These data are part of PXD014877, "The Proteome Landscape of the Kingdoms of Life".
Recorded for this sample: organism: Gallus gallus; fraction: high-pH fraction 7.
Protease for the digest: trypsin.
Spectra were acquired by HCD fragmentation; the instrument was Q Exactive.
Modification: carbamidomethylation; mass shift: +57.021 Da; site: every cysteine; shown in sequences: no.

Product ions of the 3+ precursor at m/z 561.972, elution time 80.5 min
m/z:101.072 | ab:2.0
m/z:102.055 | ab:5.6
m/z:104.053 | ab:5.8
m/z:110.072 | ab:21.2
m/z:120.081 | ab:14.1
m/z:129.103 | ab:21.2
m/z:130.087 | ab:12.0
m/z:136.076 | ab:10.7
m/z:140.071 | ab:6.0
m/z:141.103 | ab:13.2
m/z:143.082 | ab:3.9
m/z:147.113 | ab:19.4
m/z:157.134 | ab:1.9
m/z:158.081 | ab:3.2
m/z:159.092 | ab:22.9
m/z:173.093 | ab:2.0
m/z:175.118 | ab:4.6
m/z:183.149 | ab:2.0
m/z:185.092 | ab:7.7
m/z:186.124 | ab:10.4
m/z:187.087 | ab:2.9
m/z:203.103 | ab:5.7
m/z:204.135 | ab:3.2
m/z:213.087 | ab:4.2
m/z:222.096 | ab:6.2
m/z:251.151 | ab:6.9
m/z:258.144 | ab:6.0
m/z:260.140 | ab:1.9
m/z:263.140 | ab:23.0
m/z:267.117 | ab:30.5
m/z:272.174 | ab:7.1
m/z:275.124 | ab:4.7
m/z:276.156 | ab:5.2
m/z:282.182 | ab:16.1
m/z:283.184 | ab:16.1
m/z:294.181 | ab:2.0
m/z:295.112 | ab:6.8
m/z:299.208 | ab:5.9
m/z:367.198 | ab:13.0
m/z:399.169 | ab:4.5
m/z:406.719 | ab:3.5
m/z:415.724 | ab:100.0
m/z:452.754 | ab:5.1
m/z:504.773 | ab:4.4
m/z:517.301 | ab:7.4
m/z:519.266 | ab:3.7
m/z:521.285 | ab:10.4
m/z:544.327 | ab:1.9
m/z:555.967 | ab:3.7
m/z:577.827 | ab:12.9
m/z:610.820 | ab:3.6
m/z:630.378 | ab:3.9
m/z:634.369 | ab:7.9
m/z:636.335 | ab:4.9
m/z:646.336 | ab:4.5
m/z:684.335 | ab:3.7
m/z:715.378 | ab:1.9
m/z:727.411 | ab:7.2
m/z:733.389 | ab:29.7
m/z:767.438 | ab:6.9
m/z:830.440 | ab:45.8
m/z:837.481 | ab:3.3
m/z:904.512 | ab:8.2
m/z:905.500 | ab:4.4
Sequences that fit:
#1 ETWILHHHIAAVEK (confidence 0.99)
Elemental formula: C78H118N22O20
Explained intensity: 32%
Bond coverage: 10 of 13
Order not shown by the fragments: E1-T2, A10-V12
Fragment assignments:
102.055 → a1
110.072 → imm H
129.103 → y1-H2O
130.087 → y1-NH3
147.113 → y1
159.092 → imm W
203.103 → a2
213.087 → b2-H2O
258.144 → y2-H2O
276.156 → y2
399.169 → b3-H2O
452.754 → y8++
517.301 → y5
521.285 → y9++
555.967 → p-H2O+++
577.827 → y10++
610.820 → b10-H2O++
630.378 → y6
634.369 → y11++
646.336 → b11-H2O++
727.411 → y12++
767.438 → y7
904.512 → y8